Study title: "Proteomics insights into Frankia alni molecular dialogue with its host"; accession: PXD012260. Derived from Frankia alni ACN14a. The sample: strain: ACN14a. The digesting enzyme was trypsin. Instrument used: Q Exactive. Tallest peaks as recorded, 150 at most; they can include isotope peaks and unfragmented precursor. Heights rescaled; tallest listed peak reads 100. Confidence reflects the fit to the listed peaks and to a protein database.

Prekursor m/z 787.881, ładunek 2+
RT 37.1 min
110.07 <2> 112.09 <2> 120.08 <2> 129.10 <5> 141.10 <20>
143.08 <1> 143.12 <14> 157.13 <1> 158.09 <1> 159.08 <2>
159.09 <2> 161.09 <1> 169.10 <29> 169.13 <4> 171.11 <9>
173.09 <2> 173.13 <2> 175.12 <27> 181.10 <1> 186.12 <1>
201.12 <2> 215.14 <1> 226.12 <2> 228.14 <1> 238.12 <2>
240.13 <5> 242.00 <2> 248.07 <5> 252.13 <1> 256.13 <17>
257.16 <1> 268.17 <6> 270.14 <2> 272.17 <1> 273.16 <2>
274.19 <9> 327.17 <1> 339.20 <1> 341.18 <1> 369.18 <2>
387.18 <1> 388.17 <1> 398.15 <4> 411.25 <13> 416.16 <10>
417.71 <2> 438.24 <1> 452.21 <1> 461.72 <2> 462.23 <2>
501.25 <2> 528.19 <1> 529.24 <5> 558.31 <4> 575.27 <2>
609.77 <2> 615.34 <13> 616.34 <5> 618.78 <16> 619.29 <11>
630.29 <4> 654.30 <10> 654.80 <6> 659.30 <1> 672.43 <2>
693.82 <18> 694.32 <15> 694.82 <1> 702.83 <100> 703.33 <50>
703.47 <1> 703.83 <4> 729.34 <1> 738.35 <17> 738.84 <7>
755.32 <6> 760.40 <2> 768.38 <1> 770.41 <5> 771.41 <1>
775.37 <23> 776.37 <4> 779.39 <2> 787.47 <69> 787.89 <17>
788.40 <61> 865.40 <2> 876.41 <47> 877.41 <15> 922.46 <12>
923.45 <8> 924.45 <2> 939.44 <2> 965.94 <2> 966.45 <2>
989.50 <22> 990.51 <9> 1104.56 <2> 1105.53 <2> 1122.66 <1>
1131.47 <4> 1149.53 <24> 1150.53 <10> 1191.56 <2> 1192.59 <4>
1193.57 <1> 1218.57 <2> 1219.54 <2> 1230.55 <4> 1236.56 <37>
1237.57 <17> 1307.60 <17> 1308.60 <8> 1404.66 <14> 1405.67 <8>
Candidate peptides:
  VAPASC[+57.0215]LTC[+57.0215]GFHVR: 99%
Modified residues: carbamidomethylation on C6 and carbamidomethylation on C9; Monoisotopic mass: 1573.7494 Da; Cleavages seen: 13 of 13; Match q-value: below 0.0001; Protein: DUF3027 domain-containing protein (FRAAL6731, Q0RB34); Residues: 318-331; Species: Frankia alni; Residues the ladder does not order: none
Matched peaks: 702.83 y12++; 703.33 y12++ isotope; 876.41 y7; 1236.56 y10; 169.10 internal-AP; 175.12 y1; 1149.53 y9; 775.37 y6; 989.50 y8; 141.10 internal-AP-CO; 693.82 y12-H2O++; 256.13 internal-PAS; 1307.60 y11; 738.35 y13++; 1237.57 y10 isotope; 618.78 y10++; 877.41 y7 isotope; 694.32 y12-H2O++ isotope; 143.12 a2; 1404.66 y12; 615.34 y5; 411.25 y3; 619.29 y10++ isotope; 654.30 y11++; 416.16 internal-PASC[+57.0215]; 1150.53 y9 isotope; 171.11 b2; 274.19 y2; 990.51 y8 isotope; 1308.60 y11 isotope; 1405.67 y12 isotope; 738.84 y13++ isotope; 268.17 b3; 654.80 y11++ isotope; 248.07 internal-SC[+57.0215]; 616.34 y5 isotope; 240.13 internal-APA; 529.24 internal-PASC[+57.0215]L; 776.37 y6 isotope; 630.29 internal-PASC[+57.0215]LT; 703.83 y12++ 2nd isotope; 558.31 y4; 1219.54 y10-NH3; 238.12 internal-PAS-H2O; 609.77 y10-H2O++; 159.08 internal-AS; 112.09 Imm-R-NH3; 575.27 y9++; 120.08 Imm-F; 110.07 Imm-H; 327.17 internal-APAS; 729.34 y13-H2O++; 158.09 y1-NH3; 694.82 y12-H2O++ 2nd isotope; 339.20 b4; 215.14 internal-LT; 257.16 y2-NH3